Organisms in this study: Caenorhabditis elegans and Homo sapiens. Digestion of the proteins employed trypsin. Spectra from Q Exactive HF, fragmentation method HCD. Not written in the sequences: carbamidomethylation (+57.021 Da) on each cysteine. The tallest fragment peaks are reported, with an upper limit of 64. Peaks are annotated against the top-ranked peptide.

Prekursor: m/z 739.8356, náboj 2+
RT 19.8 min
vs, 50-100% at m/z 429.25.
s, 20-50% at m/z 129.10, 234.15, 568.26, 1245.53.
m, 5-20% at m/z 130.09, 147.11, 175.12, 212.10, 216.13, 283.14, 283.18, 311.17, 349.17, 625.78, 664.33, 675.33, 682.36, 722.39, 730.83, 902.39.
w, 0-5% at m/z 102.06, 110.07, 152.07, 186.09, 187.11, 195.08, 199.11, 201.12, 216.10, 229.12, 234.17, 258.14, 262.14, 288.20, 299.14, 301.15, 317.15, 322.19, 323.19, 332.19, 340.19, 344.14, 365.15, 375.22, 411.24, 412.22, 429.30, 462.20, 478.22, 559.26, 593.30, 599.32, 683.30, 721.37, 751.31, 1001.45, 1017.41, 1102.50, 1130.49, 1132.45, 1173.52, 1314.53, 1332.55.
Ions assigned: [(102.06, "E immonium"), (129.10, "y1-H2O"), (130.09, "y1-NH3"), (147.11, "y1"), (201.12, "a2"), (216.13, "y2-H2O"), (229.12, "b2"), (234.15, "y2"), (344.14, "b3"), (349.17, "y3"), (478.22, "y4"), (559.26, "y10-H2O²⁺"), (568.26, "y10²⁺"), (599.32, "b5"), (625.78, "y11²⁺"), (683.30, "y12²⁺"), (730.83, "precursor-H2O²⁺"), (751.31, "y7"), (1001.45, "b9"), (1102.50, "a10"), (1130.49, "b10"), (1245.53, "b11"), (1314.53, "b12-H2O"), (1332.55, "b12")]
What it could be:
1) LDDVREGSEEDSK	99%
Formula: C58H95N17O28
Error: +2.3 ppm
Bond coverage: 9 of 12
Protein match: Major facilitator superfamily (MFS) profile domain-containing protein (mct-6, O17328)
Species: Caenorhabditis elegans
Neutral mass: 1477.657 Da